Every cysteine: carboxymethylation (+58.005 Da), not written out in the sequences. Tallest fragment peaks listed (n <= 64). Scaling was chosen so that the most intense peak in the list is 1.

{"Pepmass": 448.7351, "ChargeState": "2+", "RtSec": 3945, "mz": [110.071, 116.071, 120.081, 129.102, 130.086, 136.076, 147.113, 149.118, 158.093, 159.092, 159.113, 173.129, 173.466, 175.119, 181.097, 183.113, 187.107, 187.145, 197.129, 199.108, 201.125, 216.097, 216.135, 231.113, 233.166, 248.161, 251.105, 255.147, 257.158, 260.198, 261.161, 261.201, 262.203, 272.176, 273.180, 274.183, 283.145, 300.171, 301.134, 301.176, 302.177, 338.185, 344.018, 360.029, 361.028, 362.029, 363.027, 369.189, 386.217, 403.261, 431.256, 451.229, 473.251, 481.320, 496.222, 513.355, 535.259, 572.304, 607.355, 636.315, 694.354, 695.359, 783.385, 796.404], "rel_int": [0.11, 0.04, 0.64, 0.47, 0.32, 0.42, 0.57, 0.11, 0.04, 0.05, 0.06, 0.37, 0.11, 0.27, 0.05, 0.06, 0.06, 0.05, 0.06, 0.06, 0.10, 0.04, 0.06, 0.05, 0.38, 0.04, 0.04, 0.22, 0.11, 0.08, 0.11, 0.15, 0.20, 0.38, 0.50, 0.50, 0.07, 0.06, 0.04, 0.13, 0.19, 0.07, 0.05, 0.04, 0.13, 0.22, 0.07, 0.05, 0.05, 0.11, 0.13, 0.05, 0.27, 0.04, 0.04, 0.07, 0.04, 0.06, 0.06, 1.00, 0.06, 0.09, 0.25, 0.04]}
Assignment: LFYSNPR (99%)
PTMs: none | Theoretical neutral mass: 895.4552 Da | Precursor mass error: +0.5 ppm | Explained intensity: 39% | Backbone bonds with an ion: 6 of 6 | Protein match: Cyclin-dependent kinase-like 5 (CDKL5, O76039) | Precursor neutral mass: 895.456 Da | Order not fixed by the main ion series: none
Marked peaks: {"y1": 175.119, "y2": 272.176, "y3": 386.217, "y4": 473.251, "y5": 636.315, "y6": 783.385, "b2": 261.161, "y1-NH3": 158.093, "y2-NH3": 255.147, "y3-NH3": 369.189, "a2": 233.166, "immonium F": 120.081, "immonium Y": 136.076}

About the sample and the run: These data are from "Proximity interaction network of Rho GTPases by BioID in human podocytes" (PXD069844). organism=Homo sapiens. The sample: material: immortalized podocytes, streptavidin pulldown; treatment: BioID bait Rac1; genotype: wild type. The peptides result from digestion with trypsin. Spectra were acquired on Orbitrap Fusion.